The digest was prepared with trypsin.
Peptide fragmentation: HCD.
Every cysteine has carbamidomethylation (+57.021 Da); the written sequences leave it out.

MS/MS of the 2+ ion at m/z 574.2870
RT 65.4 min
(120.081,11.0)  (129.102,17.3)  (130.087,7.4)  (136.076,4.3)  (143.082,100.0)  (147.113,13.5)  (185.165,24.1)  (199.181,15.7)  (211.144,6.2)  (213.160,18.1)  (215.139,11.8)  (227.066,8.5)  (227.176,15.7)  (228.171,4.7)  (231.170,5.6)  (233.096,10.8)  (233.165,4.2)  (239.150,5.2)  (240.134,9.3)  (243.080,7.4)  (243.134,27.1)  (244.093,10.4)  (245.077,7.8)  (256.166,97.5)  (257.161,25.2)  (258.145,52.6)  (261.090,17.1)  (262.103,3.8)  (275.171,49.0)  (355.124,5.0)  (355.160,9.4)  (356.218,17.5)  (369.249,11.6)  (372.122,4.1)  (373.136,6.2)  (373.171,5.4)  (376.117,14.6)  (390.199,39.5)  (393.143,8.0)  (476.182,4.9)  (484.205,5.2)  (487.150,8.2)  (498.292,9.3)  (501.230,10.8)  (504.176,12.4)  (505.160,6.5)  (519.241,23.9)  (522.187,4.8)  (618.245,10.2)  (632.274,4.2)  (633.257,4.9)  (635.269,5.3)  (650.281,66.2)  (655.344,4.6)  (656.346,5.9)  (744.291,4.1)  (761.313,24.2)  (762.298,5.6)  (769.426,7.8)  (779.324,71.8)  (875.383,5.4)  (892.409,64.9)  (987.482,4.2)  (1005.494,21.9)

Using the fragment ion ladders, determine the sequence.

Neutral mass 1146.559 Da (precursor m/z 574.2870, 2+).

y series, C-terminal residue first, counted from water plus a proton (19.018):
y1 147.113: +128.095 = K
y2 275.171: +128.058 = Q
y3 390.199: +115.028 = D
y4 519.241: +129.042 = E
y5 650.281: +131.040 = M
y6 779.324: +129.043 = E
y7 892.409: +113.085 = L/I
y8 1005.494: +113.085 = L/I
Beyond the last y ion, up to the whole peptide (MH+): 142.07 = maybe A + A

b-ion series, N-terminus onward, starting at 1.007 (a proton):
b 143.082: +142.075 = maybe A + A
b 256.166: +113.084 = L/I
b 369.249: +113.083 = L/I
b 498.292: +129.043 = E

That gives <gap 142.075>LLEMEDQK; these steps do not settle the rest. Each L may be isoleucine.

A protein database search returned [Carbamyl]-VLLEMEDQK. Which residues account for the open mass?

- [Carbamyl]-V: calculated 142.074, observed 142.075
Peptide mass: 1146.559 Da (calculated).

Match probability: 0.99
Peak labels: 129.102 -> y1-H2O; 130.087 -> y1-NH3; 143.082 -> b1; 147.113 -> y1; 199.181 -> internal-LL-CO; 215.139 -> internal-LE-CO; 227.066 -> internal-ED-H2O; 227.176 -> internal-LL; 228.171 -> a2; 233.096 -> internal-EM-CO; 243.080 -> internal-EM-H2O; 243.134 -> internal-LE; 244.093 -> internal-DQ; 245.077 -> internal-ED; 256.166 -> b2; 257.161 -> y2-H2O; 258.145 -> y2-NH3; 261.090 -> internal-EM; 275.171 -> y2; 355.124 -> internal-EDQ-H2O; 356.218 -> internal-LLE; 369.249 -> b3; 373.136 -> internal-EDQ; 373.171 -> y3-NH3; 376.117 -> internal-MED; 390.199 -> y3; 498.292 -> b4; 501.230 -> y4-H2O; 504.176 -> internal-MEDQ; 505.160 -> internal-EMED; 519.241 -> y4; 632.274 -> y5-H2O; 633.257 -> y5-NH3; 650.281 -> y5; 761.313 -> y6-H2O; 762.298 -> y6-NH3; 779.324 -> y6; 875.383 -> y7-NH3; 892.409 -> y7; 987.482 -> y8-H2O; 1005.494 -> y8